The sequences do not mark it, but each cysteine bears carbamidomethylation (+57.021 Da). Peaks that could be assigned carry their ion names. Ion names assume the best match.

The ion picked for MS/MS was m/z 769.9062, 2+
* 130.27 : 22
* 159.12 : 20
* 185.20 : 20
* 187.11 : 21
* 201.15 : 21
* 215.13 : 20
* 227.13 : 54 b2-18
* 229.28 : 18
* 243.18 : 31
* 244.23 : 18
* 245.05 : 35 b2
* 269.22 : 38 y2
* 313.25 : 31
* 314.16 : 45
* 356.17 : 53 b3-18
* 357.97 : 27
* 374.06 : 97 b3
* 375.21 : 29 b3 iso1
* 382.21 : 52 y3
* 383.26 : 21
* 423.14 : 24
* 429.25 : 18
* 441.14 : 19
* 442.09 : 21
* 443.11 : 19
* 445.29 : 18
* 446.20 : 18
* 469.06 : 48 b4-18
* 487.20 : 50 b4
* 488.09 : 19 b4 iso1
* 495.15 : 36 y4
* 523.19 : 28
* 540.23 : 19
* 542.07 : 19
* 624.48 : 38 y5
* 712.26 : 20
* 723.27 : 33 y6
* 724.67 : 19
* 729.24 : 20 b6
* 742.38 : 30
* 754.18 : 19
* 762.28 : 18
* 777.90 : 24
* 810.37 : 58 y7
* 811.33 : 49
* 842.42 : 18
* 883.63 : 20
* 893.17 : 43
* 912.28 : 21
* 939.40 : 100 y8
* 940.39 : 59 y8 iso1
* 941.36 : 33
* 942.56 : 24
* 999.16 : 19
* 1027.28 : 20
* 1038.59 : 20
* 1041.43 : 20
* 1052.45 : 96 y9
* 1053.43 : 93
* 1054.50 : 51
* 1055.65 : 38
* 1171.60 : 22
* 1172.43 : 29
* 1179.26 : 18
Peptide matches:
1. EDEILESVEIINK[+8.0142] - firm
Modifications: a heavy SILAC label on K13
Calculated monoisotopic mass: 1537.7967 Da
Precursor error: +0.8 ppm
Intensity explained: 44%
Backbone bonds with an ion: 10 of 12

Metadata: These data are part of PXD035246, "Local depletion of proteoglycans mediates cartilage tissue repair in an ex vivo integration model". In terms of species, the sample is from Sus scrofa domesticus. The sample: material: articular cartilage explant; medium: SILAC DMEM with 10% dialyzed FBS, heavy arginine and lysine. Protease used: trypsin. The spectra come from Orbitrap Fusion Lumos, and fragmentation was by HCD. The fragment scans are low resolution (about ±0.5 m/z).